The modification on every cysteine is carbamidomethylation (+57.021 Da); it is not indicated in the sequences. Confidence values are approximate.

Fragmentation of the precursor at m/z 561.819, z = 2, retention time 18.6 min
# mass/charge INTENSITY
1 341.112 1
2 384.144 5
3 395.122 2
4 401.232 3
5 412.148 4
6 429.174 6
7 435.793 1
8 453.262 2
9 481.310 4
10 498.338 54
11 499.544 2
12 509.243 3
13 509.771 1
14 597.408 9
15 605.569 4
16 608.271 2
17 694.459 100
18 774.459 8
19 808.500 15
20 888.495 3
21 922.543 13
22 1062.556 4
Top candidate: AENNPVPLIR
Posterior probability: 0.99
Could also be: -
Formula: C49H83N15O15 | Monoisotopic mass: 1121.6193 Da | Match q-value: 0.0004 | Measured neutral mass: 1121.623 Da
Peak labels:
- b4-NH3, 412.148
- b4, 429.174
- y8-NH3²⁺, 453.262
- y4-NH3, 481.310
- y4, 498.338
- y5, 597.408
- b6-NH3, 608.271
- y6, 694.459
- y7, 808.500
- y8, 922.543

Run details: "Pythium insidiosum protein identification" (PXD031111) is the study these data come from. The sample material stems from Pythium sp. PV So7. Protease used: trypsin. The mass spectrometer used for acquisition was Bruker Daltonics micrOTOF series.